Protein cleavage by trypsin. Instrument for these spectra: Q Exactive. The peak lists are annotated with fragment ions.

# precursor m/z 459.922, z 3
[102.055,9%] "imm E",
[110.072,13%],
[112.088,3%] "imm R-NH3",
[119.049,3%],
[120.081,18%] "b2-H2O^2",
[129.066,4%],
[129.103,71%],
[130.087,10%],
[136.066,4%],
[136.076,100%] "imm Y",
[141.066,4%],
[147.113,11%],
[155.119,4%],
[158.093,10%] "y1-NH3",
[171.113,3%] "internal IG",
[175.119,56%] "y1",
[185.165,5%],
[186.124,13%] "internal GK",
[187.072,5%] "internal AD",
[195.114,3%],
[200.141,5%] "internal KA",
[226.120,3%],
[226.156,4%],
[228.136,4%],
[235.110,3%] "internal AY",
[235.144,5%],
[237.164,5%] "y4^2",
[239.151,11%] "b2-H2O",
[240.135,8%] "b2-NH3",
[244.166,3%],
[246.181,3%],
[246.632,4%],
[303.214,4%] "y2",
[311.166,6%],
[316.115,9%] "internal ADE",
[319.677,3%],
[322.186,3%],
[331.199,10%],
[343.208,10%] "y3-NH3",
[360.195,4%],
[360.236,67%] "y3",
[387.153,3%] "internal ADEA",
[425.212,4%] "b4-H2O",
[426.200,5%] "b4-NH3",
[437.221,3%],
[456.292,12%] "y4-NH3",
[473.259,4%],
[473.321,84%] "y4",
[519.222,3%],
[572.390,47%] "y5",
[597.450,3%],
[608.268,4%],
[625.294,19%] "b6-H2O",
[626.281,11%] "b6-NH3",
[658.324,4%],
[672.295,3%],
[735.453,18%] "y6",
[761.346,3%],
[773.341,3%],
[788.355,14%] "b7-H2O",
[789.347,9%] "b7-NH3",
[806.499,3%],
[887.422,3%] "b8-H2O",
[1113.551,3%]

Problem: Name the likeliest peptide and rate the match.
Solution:
1) QKADEAYVIGKR 99%

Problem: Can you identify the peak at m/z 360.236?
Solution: Peak m/z 360.236 -> y3: the last 3 residues (GKR), charge 1+.

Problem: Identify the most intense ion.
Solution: You are looking at imm Y at m/z 136.076, which corresponds to the immonium ion of tyrosine.